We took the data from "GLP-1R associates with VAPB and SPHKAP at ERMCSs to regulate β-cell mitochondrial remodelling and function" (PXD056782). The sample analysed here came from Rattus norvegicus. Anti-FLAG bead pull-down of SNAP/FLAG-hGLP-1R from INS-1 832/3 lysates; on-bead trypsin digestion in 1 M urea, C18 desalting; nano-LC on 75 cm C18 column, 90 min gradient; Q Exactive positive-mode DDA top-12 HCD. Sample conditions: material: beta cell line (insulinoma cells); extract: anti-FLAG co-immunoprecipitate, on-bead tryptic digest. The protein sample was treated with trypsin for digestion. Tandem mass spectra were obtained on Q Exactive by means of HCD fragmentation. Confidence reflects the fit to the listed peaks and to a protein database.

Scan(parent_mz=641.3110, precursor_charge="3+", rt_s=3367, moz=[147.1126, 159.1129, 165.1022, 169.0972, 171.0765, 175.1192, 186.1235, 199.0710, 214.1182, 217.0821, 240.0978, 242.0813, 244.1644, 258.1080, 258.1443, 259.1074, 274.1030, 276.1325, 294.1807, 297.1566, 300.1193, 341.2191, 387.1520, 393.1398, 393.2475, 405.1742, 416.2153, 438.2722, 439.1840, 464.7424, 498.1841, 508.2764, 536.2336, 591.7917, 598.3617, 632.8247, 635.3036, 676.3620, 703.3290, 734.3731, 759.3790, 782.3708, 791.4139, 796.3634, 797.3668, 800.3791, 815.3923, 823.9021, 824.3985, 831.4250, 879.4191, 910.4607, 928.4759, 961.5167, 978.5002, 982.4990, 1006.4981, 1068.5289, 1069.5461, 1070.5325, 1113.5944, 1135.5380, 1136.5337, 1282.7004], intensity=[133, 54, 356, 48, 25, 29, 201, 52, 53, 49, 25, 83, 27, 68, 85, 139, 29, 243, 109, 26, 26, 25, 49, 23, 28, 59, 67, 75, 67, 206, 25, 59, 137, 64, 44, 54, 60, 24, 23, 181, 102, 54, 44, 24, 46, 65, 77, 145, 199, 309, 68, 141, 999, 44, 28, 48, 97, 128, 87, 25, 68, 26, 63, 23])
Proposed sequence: FQESTSEGKPPPEDVFK 99%
Calculated monoisotopic mass: 1920.9105 Da
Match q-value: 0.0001
Precursor neutral mass: 1920.911 Da
Residues the ladder does not order: F1-Q2, S4-E7, G8-K9, P12-E13
Ion assignments:
147.1126 y1
294.1807 y2
393.2475 y3
508.2764 y4
734.3731 y6
831.4250 y7
416.2153 y7++
928.4759 y8
464.7424 y8++
1113.5944 y10
759.3790 y14++
823.9021 y15++
276.1325 b2
405.1742 b3
910.4607 y8-H2O
815.3923 y15-NH3++
259.1074 b2-NH3
635.3036 prec-H2O+++
186.1235 GK internal
199.0710 ES-H2O internal
217.0821 ES internal
240.0978 QE-H2O internal
258.1080 QE internal
274.1030 SEG internal
439.1840 PPED internal
536.2336 PPPED internal
824.3985 y15++ 13C